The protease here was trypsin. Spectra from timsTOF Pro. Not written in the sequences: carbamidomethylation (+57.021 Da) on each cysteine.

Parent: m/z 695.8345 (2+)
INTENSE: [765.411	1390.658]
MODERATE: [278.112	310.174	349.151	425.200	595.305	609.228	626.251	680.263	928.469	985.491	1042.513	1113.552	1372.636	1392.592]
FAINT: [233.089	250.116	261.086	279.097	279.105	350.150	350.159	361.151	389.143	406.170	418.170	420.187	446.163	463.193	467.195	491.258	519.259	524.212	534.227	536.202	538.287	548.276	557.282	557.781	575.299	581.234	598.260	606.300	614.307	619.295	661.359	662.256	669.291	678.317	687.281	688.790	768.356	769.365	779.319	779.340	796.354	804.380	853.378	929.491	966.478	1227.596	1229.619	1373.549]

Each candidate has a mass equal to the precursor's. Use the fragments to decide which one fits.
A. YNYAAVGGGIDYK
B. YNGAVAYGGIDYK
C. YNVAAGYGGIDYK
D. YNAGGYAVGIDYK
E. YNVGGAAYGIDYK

(D)
In terms of matched b and y ions, the counts are 12 for A, 14 for B, 13 for C, 20 for D and 12 for E.

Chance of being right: 0.99
Interpreted peaks: 250.12: a2; 261.09: b2-NH3; 278.11: b2; 279.10: internal DY; 310.17: y2; 349.15: b3; 389.14: b4-NH3; 406.17: b4; 425.20: y3; 446.16: b5-NH3; 463.19: b5; 538.29: y4; 548.28: y11-H2O++; 557.28: y11++; 557.78: y11++ iso1; 595.31: y5; 598.26: a6; 609.23: b6-NH3; 614.31: y12++; 626.25: b6; 680.26: b7-NH3; 765.41: y7; 779.34: b8-NH3; 796.35: b8; 853.38: b9; 928.47: y8; 966.48: b10; 985.49: y9; 1042.51: y10; 1113.55: y11; 1227.60: y12; 1390.66: parent